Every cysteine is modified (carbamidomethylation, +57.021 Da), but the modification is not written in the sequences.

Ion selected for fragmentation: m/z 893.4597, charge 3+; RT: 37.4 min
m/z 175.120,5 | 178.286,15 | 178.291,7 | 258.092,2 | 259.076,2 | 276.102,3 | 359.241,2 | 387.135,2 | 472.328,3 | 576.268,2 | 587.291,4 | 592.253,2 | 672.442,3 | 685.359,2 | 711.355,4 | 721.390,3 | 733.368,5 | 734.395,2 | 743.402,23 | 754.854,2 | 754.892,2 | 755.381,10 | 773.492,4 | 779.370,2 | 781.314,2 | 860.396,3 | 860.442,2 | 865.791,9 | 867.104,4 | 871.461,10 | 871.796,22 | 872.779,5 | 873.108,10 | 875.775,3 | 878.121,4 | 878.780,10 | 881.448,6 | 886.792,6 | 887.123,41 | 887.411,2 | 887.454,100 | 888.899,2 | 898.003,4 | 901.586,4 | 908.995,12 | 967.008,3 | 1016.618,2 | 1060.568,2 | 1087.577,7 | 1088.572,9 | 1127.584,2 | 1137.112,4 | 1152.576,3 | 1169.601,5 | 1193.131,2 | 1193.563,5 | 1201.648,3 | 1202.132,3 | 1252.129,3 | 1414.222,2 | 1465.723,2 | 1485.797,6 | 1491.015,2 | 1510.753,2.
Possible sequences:
1. QM(+15.99)QVGGKDPLVPEENDKTTVIALR with an aluminium ion in place of three protons (+23.958 Da) (unlocalised) [0.40]
2. other [0.60]
Annotated peaks: y1 +R at 175.12, y3 +AL at 359.24, y4 +I at 472.33, y6 +TV at 672.44, y7 +T at 773.49, y8 +K at 901.59, y9 +D at 1016.62, y13 at 1485.80, y13++ at 743.40, y16++ +PLV at 898.00, y20++ at 1088.57, y22++ +QV at 1202.13, b2 +QM(+15.99) at 276.10, b11 at 1193.56, y13-H2O++ at 734.40, y22-H2O++ at 1193.13, b2-H2O at 258.09, b2-NH3 at 259.08, b3-NH3 at 387.14, precursor-H2O+++ at 887.45

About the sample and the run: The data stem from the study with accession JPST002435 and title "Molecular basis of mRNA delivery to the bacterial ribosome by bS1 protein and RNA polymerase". The sample was sourced from Escherichia coli. Experimental condition: fraction: peptide SEC fraction 7. Cleavage enzyme: trypsin. Spectra were recorded on Orbitrap Fusion Lumos using HCD fragmentation.